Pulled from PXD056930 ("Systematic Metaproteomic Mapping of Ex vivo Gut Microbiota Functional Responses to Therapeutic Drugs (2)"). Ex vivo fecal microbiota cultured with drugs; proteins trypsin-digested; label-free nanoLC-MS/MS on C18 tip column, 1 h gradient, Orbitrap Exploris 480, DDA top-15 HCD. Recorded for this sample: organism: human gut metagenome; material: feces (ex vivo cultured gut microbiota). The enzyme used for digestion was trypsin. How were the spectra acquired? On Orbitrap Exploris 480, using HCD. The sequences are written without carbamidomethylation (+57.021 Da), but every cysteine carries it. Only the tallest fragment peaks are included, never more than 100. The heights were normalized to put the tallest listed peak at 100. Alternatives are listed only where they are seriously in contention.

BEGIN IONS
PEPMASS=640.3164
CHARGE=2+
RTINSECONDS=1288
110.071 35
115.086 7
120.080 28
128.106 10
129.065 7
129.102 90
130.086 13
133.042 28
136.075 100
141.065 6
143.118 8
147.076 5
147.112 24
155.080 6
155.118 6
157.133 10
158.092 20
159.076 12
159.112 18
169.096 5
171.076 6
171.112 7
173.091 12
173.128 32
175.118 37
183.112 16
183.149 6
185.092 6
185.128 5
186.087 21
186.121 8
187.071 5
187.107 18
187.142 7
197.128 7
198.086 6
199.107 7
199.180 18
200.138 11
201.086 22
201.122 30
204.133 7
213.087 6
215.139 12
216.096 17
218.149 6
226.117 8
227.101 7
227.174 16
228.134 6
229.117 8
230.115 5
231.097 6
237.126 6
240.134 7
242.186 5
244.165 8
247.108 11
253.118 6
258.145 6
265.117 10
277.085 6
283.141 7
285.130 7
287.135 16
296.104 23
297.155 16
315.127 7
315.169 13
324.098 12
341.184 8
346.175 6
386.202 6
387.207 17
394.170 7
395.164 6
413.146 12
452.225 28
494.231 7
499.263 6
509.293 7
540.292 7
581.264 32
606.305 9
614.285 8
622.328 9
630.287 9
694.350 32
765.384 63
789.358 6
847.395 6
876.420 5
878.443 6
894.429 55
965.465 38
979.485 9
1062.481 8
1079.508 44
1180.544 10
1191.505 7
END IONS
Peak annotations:
175.118,y1 +R
452.225,y4 +GGY
581.264,y5 +E
694.350,y6 +I
765.384,y7 +A
894.429,y8 +E
965.465,y9 +A
1079.508,y10 +N
201.122,b2 +VT
315.169,b3 +N
386.202,b4 +A
158.092,y1-NH3
876.420,y8-H2O
1062.481,y10-NH3
183.112,b2-H2O
297.155,b3-H2O
173.128,a2
287.135,internal TNA
315.127,internal NAE
136.075,immonium Y
Peptide candidates: {"VTNAEAIEGGYR": 0.99}
Formula: C54H86N16O20 | Precursor error: -1.7 ppm | Backbone bonds with an ion: 8 of 11 | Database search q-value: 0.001 | Observed mass: 1278.618 Da | Order not fixed by the main ion series: V1-T2, G9-Y11